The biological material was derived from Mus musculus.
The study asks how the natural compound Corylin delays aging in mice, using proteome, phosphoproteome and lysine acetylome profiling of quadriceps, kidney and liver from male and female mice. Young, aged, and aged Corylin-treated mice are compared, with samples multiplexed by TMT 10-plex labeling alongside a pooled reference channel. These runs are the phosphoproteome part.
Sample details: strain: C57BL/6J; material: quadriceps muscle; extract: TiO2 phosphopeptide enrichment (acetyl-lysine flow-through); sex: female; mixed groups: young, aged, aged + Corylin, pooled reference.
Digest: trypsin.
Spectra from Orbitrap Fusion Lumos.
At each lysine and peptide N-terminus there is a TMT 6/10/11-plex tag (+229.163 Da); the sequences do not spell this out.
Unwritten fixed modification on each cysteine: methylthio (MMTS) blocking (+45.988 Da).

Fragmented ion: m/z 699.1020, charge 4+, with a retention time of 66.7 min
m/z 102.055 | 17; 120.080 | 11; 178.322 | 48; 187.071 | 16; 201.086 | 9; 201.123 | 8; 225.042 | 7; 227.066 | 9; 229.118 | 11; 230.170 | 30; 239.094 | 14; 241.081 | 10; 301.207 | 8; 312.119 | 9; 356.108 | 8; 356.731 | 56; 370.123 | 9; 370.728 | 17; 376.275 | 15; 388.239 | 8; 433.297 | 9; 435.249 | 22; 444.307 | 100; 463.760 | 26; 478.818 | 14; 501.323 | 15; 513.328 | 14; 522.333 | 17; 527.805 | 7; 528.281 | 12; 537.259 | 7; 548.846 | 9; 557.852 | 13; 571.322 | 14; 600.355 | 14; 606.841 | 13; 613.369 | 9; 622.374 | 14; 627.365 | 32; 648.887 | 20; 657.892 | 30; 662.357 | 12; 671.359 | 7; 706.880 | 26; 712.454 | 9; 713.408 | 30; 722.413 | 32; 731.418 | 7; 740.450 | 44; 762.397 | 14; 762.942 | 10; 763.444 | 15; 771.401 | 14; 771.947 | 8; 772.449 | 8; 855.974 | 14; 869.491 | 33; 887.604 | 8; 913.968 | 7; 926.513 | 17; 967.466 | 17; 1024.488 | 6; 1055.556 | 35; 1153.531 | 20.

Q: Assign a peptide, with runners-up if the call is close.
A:
1. ASLGS(+79.97)LEGEVEAEASS(+79.97)PKGK 0.99

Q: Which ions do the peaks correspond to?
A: 102.06: Imm-E, 187.07: int EG, 201.09: int EA, 201.12: int SL, 229.12: int EV, 230.17: intact tag, 301.21: b1, 376.28: y1, 388.24: b2, 433.30: y2, 444.31: y4^2+, 478.82: y5-H3PO4^2+, 501.32: b3, 522.33: y6-H3PO4^2+, 527.81: y5^2+, 557.85: y7-H3PO4^2+, 571.32: y6^2+, 606.84: y7^2+, 622.37: y8-H3PO4^2+, 627.37: b5-H3PO4, 657.89: y9-H3PO4^2+, 662.36: y8-H2O^2+, 671.36: y8^2+, 706.88: y9^2+, 722.41: y10-H3PO4^2+, 740.45: b6-H3PO4, 762.40: y10-H2O^2+, 771.40: y10^2+, 771.95: y11-H3PO4^2+, 772.45: y11-H3PO4^2+ M+1, 869.49: b7-H3PO4, 887.60: y4, 913.97: y13^2+, 926.51: b8-H3PO4, 967.47: b7, 1024.49: b8, 1055.56: b9-H3PO4, 1153.53: b9

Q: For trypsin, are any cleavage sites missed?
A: 1 altogether: after K18.

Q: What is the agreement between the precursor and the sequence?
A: That is an error of -2.4 ppm, since the calculated m/z is 699.1036.

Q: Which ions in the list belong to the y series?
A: y1, y2, y4, y5, y6, y7, y8, y9, y10 and y13.

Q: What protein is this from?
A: AHNAK nucleoprotein (Ahnak, E9Q616), residues 5521 to 5540.